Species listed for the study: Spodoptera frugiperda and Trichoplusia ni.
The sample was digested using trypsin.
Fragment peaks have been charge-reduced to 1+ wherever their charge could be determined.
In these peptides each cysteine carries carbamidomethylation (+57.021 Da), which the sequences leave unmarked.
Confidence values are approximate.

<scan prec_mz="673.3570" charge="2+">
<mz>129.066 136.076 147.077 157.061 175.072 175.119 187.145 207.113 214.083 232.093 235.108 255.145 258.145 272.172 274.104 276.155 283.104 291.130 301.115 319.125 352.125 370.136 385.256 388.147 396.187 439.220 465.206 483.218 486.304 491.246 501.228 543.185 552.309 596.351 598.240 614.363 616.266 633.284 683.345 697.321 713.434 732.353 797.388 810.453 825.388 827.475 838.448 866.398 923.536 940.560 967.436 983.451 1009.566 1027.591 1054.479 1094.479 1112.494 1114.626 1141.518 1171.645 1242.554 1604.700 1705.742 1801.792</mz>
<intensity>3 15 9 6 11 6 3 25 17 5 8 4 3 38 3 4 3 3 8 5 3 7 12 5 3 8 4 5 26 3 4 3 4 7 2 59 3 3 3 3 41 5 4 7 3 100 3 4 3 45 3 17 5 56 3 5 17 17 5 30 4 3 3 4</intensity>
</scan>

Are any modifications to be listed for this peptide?
No reportable modification.

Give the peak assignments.
175.12 [y1 +R], 272.17 [y2 +P], 385.26 [y3 +L], 486.30 [y4 +T], 614.36 [y5 +Q], 713.43 [y6 +V], 827.48 [y7 +N], 940.56 [y8 +L], 1027.59 [y9 +S], 1114.63 [y10 +S], 1171.65 [y11 +G], 175.07 [b2 +SS], 232.09 [b3 +G], 319.13 [b4 +S], 633.28 [b7 +SLN], 732.35 [b8 +V], 255.15 [y2-NH3], 596.35 [y5-H2O], 810.45 [y7-NH3], 923.54 [y8-NH3], 157.06 [b2-H2O], 214.08 [b3-H2O], 301.12 [b4-H2O], 388.15 [b5-H2O], 501.23 [b6-H2O], 147.08 [a2], 291.13 [a4]

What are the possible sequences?
SSGSSLNVQTLPR
How sure: 99%

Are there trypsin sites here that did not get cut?
None.

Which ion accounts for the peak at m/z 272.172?
The peak at m/z 272.172 comes from y2, that is, the last 2 residues (PR), charge 1+.

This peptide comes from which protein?
Rab11 family-interacting protein 2 (LOC118274232, A0A2H1WBY4, Spodoptera frugiperda), residues 245 to 257 (shared; other genes: 1).

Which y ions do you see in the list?
y1, y2, y3, y4, y5, y6, y7, y8, y9, y10 and y11.